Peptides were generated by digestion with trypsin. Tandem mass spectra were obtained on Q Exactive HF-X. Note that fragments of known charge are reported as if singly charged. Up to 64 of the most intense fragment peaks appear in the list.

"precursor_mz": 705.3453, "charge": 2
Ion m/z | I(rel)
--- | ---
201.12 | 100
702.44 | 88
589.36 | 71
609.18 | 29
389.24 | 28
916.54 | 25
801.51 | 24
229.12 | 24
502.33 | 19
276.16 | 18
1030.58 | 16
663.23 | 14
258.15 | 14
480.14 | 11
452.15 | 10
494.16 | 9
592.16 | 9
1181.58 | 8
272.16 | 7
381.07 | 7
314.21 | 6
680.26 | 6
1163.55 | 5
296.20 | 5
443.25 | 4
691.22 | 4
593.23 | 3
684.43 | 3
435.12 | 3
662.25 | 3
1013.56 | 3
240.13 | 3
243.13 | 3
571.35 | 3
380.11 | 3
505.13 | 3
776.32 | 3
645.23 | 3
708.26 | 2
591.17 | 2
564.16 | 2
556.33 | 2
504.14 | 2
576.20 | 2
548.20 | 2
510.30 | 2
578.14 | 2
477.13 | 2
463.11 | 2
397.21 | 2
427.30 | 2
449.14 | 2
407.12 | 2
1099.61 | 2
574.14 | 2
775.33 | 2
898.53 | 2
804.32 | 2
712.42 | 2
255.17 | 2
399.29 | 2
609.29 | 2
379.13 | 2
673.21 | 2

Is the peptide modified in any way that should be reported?
Yes. The peptide carries the following: trioxidation on C3.

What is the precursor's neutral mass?
1408.676 Da, i.e. (m/z − 1.00728) × 2.

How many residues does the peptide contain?
It has 12 residues.

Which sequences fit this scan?
DIC(+47.98)NDVLSLLEK (confidence 90%)

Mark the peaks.
276.16 → y(2)+
389.24 → y(3)+
502.33 → y(4)+
589.36 → y(5)+
702.44 → y(6)+
801.51 → y(7)+
916.54 → y(8)+
1030.58 → y(9)+
1181.58 → y(10)+
229.12 → b(2)+
380.11 → b(3)+
494.16 → b(4)+
609.18 → b(5)+
708.26 → b(6)+
258.15 → y(2)-H2O+
571.35 → y(5)-H2O+
684.43 → y(6)-H2O+
898.53 → y(8)-H2O+
1013.56 → y(9)-NH3+
477.13 → b(4)-NH3+
591.17 → b(5)-H2O+
592.16 → b(5)-NH3+
691.22 → b(6)-NH3+
201.12 → a(2)+
680.26 → a(6)+
243.13 → internal LE
296.20 → internal LSL-H2O
314.21 → internal LSL
379.13 → internal IC(+47.98)N
381.07 → internal C(+47.98)ND
427.30 → internal LSLL
443.25 → internal SLLE
480.14 → internal C(+47.98)NDV